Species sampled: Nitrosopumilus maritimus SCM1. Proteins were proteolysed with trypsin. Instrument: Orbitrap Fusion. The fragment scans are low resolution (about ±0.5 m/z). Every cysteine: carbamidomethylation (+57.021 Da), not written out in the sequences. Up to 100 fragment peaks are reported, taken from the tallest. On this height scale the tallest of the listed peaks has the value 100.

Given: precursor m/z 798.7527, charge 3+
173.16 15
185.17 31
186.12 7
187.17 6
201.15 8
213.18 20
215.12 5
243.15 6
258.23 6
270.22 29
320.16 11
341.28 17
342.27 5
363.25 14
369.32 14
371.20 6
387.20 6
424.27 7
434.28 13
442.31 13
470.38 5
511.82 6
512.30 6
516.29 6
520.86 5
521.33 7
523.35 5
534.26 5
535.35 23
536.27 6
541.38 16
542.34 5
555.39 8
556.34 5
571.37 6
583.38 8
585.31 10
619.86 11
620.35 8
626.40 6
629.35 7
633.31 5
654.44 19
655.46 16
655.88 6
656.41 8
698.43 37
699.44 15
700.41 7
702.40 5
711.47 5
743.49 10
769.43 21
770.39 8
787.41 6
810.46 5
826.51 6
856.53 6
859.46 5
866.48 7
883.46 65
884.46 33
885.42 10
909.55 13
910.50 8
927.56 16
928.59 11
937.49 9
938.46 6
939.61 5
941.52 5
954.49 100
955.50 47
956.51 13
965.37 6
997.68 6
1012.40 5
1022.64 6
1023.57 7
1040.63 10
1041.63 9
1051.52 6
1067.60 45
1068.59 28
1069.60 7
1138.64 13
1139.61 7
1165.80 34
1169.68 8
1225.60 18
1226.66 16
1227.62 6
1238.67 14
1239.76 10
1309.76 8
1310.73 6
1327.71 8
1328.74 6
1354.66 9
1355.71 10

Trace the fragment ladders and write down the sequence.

Precursor neutral mass is 2393.236 Da (m/z 798.7527, charge state 3+).

Reading the y ions from the C-terminus, with water plus a proton (19.018) as the start:
y ion 363.25: +344.23 = residues left unassigned
y ion 434.28: +71.03 = A
y ion 535.35: +101.07 = T
y ion 698.43: +163.08 = Y
y ion 769.43: +71.00 = A
y ion 883.46: +114.03 = N
y ion 954.49: +71.03 = A
y ion 1067.60: +113.11 = L/I
y ion 1138.64: +71.04 = A
y ion 1225.60: +86.96 = S
y ion 1354.66: +129.06 = E
Last y -> MH+ (whole peptide): 1039.58 = residues left unassigned

The b series goes from the N-terminus, and its starting value is a proton (1.007):
b2 213.18: +212.17 = a gap (could be D + P, or L/I + V, in either order)
b3 270.22: +57.04 = G
b4 369.32: +99.10 = V
b5 470.38: +101.06 = T
b6 541.38: +71.00 = A
b7 654.44: +113.06 = L/I
b8 711.47: +57.03 = G
b9 826.51: +115.04 = D
b10 927.56: +101.05 = T
b11 1040.63: +113.07 = L/I
b12 1169.68: +129.05 = E
b14 1327.71: +158.03 = a gap (could be A + S, or G + T, in either order)

Together the steps give [212.17 Da]GVTALGDTLESALANAYTA[344.23 Da], with each open stretch written as its mass. I and L are not distinguished.

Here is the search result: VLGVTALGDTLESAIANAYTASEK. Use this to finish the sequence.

VL accounts for the 212.17 gap (calc. 212.152).
SEK accounts for the 344.23 gap (calc. 344.170).
Calculated mass 2393.233 Da; observed 2393.236 Da.

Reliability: 99%
Peak assignments: a2 185.17, b2 213.18, y2-H2O 258.23, b3 270.22, a4 341.28, y3 363.25, b4 369.32, y4 434.28, a5 or y8²⁺ 442.31, b5 470.38, b6-H2O 523.35, y5 535.35, y5 M+1 536.27, b6 541.38, b6 M+1 542.34, b12²⁺ 585.31, b13-H2O²⁺ 619.86, b7 654.44, y6 698.43, y6 M+1 699.44, b8 711.47, y7 769.43, y7 M+1 770.39, b9 826.51, y8-NH3 866.48, y8 883.46, y8 M+1 884.46, b10-H2O 909.55, b10-H2O M+1 910.50, b10 927.56, b10 M+1 928.59, y9-NH3 937.49, y9-NH3 M+1 938.46, y9 954.49, y9 M+1 955.50, b11-H2O 1022.64, b11 1040.63, y10 1067.60, y10 M+1 1068.59, y11 1138.64, y11 M+1 1139.61, b12 1169.68, y12 1225.60, y12 M+1 1226.66, b13-H2O 1238.67, b13-H2O M+1 1239.76, b14-H2O 1309.76, b14-H2O M+1 1310.73, b14 1327.71, b14 M+1 1328.74, y13 1354.66